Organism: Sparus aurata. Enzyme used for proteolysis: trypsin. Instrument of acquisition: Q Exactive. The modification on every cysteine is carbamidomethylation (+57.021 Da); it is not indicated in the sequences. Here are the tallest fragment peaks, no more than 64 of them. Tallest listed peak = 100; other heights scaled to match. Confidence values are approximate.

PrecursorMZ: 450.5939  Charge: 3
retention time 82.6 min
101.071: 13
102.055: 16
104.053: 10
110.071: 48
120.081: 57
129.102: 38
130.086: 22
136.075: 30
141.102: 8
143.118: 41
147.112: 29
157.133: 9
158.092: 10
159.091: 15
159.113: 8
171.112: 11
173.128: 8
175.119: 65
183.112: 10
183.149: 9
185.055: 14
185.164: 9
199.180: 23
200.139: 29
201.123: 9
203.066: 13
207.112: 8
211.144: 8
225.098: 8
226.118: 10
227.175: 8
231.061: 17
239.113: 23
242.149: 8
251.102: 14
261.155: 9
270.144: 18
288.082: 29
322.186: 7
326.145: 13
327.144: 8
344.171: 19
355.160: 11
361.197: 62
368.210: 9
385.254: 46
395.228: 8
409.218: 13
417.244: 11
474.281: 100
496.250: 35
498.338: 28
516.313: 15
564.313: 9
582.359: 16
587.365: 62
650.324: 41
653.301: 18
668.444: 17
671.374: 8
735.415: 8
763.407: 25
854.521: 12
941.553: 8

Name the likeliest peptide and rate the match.
#1 AVTHSPGIIIWR	almost certain

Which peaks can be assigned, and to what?
y1 = 175.119; y2 = 361.197; y3 = 474.281; y4 = 587.365; y7 = 854.521; y8 = 941.553; b2 = 171.112; b4 = 409.218; b5 = 496.250; b7 = 650.324; b8 = 763.407; y1-NH3 = 158.092; y2-NH3 = 344.171; a2 = 143.118; a8 = 735.415; internal VT-CO = 173.128; internal VT-H2O = 183.112; internal II-CO = 199.180; internal VT = 201.123; internal HS = 225.098; internal II = 227.175; internal TH = 239.113; internal THS = 326.145; immonium H = 110.071; immonium W = 159.091

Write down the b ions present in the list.
b2, b4, b5, b7 and b8.

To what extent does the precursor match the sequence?
Theory gives m/z 450.5945; the error is then -1.2 ppm.